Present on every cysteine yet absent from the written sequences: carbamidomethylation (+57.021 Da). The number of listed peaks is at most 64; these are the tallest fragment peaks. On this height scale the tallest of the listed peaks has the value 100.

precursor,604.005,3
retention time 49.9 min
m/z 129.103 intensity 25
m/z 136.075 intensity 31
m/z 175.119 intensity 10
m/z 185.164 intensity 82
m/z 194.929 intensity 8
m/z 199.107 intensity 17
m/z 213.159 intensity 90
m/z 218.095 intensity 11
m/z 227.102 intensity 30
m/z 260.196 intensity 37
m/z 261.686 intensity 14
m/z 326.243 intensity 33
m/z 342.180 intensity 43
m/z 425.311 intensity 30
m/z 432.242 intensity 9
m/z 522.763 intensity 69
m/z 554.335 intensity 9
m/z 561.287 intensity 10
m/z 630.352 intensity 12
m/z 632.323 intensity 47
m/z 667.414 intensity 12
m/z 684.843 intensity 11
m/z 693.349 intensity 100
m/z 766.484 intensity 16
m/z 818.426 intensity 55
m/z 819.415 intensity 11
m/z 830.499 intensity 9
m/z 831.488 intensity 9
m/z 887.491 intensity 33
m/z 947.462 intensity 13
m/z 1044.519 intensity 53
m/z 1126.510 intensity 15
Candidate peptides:
1. IVIVPPFPESVAEGDLK (confident)
Modified residues: none | Elemental formula: C85H136N18O25 | Explained intensity: 80% | Backbone bonds with an ion: 10 of 16 | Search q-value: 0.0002 | Order not fixed by the main ion series: I1-V2, P5-F7, S10-V11, G14-D15, L16-K17
Fragment ions:
129.103: y1-18
185.164: a2
199.107: int. PE-28
213.159: b2
227.102: int. PE
260.196: y2
326.243: b3
342.180: int. PPF
425.311: b4
432.242: y4
522.763: y10(2+)
561.287: y5
632.323: y6
693.349: y13(2+)
766.484: b7
818.426: y8
947.462: y9
1044.519: y10

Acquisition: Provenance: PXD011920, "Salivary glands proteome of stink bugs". Sample conditions: material: salivary glands (mature females); extract: soluble protein, trypsin digest. Protease for the digest: trypsin. Instrument = Q Exactive Plus.